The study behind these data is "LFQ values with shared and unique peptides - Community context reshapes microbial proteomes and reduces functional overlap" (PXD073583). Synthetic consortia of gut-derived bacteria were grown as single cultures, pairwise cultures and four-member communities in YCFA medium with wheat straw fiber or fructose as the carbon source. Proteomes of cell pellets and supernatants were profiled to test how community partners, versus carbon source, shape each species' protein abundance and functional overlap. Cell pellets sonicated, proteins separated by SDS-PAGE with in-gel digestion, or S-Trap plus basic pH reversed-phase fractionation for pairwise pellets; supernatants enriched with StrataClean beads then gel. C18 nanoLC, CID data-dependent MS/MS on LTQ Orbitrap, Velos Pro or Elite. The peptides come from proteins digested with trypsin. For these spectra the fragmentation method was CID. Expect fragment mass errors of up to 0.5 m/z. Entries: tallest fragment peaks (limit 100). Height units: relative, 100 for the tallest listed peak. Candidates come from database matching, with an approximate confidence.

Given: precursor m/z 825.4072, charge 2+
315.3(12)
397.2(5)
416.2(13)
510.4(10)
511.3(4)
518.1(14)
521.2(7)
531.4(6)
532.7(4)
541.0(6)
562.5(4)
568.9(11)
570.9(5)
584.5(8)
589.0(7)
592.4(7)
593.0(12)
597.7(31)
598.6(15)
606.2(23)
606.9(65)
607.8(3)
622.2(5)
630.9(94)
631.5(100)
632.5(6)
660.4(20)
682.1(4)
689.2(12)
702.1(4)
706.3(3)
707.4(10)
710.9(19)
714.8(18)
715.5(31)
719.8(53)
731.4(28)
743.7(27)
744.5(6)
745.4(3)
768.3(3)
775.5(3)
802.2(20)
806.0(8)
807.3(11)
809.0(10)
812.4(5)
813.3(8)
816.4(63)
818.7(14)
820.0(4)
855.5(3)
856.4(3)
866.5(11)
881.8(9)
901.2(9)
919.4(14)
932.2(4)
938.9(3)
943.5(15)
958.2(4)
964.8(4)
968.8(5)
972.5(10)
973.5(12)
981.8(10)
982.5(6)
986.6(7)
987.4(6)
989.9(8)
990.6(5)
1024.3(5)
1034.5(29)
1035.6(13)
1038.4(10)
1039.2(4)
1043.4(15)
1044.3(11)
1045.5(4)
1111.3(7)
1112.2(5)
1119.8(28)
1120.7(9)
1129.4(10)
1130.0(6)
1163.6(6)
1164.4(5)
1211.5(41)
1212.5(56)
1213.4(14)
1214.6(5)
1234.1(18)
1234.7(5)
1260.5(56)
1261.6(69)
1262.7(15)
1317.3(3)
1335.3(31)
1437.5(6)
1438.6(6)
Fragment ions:
315.3 → y3 +PAK
416.2 → y4 +T
531.4 → y5 +D
660.4 → y6 +E
731.4 → y7 +A
943.5 → y9 +IV
1129.4 → y10 +W
521.2 → b4
707.4 → b5 +W
919.4 → b7 +IV
990.6 → b8 +A
1234.7 → b10 +ED
812.4 → y8-H2O
689.2 → b5-H2O
972.5 → b8-H2O
816.4 → parent-H2O^2+
Possible peptides:
1) ELDYWIVAEDTPAK - 99%
Chemical formula: C76H112N16O25 | Precursor mass error: +0.8 ppm | Explained intensity: 16% | Bond coverage: 7 of 13 | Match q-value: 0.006 | Organism: Butyrivibrio fibrisolvens | Neutral mass: 1648.800 Da | Order taken from the database: E1-Y4, I6-V7, P12-K14